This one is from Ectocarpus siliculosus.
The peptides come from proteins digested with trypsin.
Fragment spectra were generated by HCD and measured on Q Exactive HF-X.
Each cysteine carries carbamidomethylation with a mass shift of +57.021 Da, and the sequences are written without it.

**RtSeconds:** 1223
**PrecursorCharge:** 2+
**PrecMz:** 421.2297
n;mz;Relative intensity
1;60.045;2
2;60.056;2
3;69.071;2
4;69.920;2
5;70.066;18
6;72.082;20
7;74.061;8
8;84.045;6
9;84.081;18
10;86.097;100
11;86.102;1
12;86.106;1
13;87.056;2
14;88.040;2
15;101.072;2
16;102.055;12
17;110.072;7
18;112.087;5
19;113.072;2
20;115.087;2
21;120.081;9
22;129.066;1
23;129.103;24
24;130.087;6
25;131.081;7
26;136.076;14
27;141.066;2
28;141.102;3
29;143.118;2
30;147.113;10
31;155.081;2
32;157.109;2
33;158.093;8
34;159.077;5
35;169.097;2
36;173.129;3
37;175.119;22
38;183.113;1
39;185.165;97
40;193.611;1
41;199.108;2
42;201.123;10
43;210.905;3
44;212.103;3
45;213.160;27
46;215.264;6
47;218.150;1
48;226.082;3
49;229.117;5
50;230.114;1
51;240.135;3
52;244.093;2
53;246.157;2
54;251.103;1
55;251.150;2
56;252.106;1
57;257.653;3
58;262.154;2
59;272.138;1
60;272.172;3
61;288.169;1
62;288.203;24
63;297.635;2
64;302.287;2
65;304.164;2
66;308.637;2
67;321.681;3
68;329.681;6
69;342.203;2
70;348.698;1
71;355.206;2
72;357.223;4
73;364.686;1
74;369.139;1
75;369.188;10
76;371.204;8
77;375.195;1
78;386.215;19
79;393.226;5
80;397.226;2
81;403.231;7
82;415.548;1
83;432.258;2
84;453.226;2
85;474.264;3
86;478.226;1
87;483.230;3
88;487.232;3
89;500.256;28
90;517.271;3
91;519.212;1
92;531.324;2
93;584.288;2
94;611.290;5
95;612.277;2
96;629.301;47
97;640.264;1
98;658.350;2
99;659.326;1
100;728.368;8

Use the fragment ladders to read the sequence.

Converting the precursor at m/z 421.2297 (2+) to neutral mass gives 840.445 Da.

y series, C-terminal end first, starting from the mass of water plus a proton (19.018):
y1 175.119: +156.101 = R
y3 386.215: +211.096 = perhaps N + P (order unknown)
y4 500.256: +114.041 = N
y5 629.301: +129.045 = E
y6 728.368: +99.067 = V
From the final y ion to the whole peptide (MH+): 113.08 = L/I

We read the b series from the N-terminus, starting from a proton (1.007):
b2 213.160: +212.153 = perhaps L/I + V (order unknown)
b3 342.203: +129.043 = E

What the steps support is LVEN[211.096]R; they leave the rest open. L stands for leucine or isoleucine, which have the same mass.

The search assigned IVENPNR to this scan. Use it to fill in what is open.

Gap 211.096 -> PN (211.096)
The peptide's calculated mass is 840.445 Da.

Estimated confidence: secure, 99%
Assignments: immonium P 70.066, immonium V 72.082, immonium E-18 84.045, immonium L/I 86.097, immonium N 87.056, immonium E 102.055, immonium R-17 112.087, y1-18 157.109, y1-17 158.093, y1 175.119, a2 185.165, internal-VE-28 201.123, internal-NP 212.103, b2 213.160, internal-EN-18 226.082, internal-VE 229.117, internal-EN 244.093, y2-17 272.138, b3 342.203, y6^2+ 364.686, y3-17 369.188, y3 386.215, y4-17 483.230, y4 500.256, y5-18 611.290, y5-17 612.277, y5 629.301, y6 728.368